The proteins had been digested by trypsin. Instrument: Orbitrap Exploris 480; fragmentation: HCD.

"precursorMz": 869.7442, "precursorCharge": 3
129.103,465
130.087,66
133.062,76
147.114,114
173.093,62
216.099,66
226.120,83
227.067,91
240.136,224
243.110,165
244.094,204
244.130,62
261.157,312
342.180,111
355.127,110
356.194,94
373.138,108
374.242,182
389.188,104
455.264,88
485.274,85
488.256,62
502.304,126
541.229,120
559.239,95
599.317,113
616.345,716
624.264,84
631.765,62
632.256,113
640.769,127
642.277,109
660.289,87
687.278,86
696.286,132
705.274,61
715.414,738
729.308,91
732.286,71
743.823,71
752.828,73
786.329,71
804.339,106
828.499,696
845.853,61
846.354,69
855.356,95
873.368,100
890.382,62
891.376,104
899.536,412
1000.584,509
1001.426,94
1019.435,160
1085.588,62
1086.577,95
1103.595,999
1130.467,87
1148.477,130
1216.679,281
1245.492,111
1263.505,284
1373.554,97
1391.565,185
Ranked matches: {"EKDGETSGSQEDQLCTALVNQLNK": "99%"}
Formula: C105H175N31O44S
Monoisotopic mass: 2606.2130 Da
Precursor mass error: -0.9 ppm
Share of listed intensity explained: 93%
Backbone bonds with an ion: 18 of 23
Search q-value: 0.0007
Observed mass: 2606.211 Da
Order not shown by the fragments: E1-E5, S7-G8
Interpreted peaks: 147.11 = y1, 261.16 = y2, 374.24 = y3, 502.30 = y4, 616.35 = y5, 715.41 = y6, 828.50 = y7, 899.54 = y8, 1000.58 = y9, 1103.60 = y10, 1216.68 = y11, 559.24 = b5, 660.29 = b6, 804.34 = b8, 891.38 = b9, 1019.44 = b10, 1148.48 = b11, 1263.51 = b12, 632.26 = b12++, 1391.57 = b13, 696.29 = b13++, 752.83 = b14++, 890.38 = b17++, 129.10 = y1-H2O, 130.09 = y1-NH3, 244.13 = y2-NH3, 485.27 = y4-NH3, 599.32 = y5-NH3, 1085.59 = y10-H2O, 1086.58 = y10-NH3, 240.14 = b2-H2O, 541.23 = b5-H2O, 642.28 = b6-H2O, 729.31 = b7-H2O, 786.33 = b8-H2O, 873.37 = b9-H2O, 1001.43 = b10-H2O, 1130.47 = b11-H2O, 1245.49 = b12-H2O, 1373.55 = b13-H2O, 687.28 = b13-H2O++, 743.82 = b14-H2O++, 845.85 = b16-H2O++, 173.09 = int(TA), 216.10 = int(SQ), 243.11 = int(NQ), 244.09 = int(DQ), 342.18 = int(VNQ), 355.13 = int(QED-H2O), 356.19 = int(NQL), 373.14 = int(QED), 389.19 = int(LCTA), 455.26 = int(LVNQ), 846.35 = b16-H2O++ iso1